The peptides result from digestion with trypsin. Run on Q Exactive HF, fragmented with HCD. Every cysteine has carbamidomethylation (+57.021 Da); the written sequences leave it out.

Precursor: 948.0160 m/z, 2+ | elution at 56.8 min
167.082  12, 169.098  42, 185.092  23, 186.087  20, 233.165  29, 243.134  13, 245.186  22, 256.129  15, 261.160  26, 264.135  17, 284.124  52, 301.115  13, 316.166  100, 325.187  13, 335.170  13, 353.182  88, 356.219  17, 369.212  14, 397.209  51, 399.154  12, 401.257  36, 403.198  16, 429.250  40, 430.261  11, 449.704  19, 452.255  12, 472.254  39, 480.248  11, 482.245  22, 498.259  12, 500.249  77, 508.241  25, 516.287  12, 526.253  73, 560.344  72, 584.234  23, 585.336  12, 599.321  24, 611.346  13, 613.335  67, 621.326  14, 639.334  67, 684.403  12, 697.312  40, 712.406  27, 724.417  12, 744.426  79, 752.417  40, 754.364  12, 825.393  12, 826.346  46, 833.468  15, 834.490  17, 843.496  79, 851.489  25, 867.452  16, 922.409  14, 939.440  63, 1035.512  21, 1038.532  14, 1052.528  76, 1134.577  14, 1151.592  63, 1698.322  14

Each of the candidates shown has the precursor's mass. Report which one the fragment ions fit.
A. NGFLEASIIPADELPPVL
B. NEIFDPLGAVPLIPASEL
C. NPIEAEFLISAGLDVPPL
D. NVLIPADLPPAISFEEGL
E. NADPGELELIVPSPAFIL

Answer E: NADPGELELIVPSPAFIL.

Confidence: 99%
Assigned peaks: 186.09 b2; 245.19 y2; 256.13 int(SPA); 284.12 int(ADP); 301.12 b3; 316.17 int(PAF); 353.18 int(PSPA); 356.22 int(LEL); 397.21 int(PGEL); 399.15 int(DPGE); 403.20 int(SPAF); 429.25 int(PAFI); 500.25 int(PSPAF); 526.25 int(PGELE); 560.34 y5; 584.23 b6; 613.34 int(PSPAFI); 639.33 int(PGELEL); 697.31 b7; 744.43 y7; 826.35 b8; 843.50 y8; 922.41 b9-NH3; 939.44 b9; 1035.51 b10-NH3; 1052.53 b10; 1134.58 b11-NH3; 1151.59 b11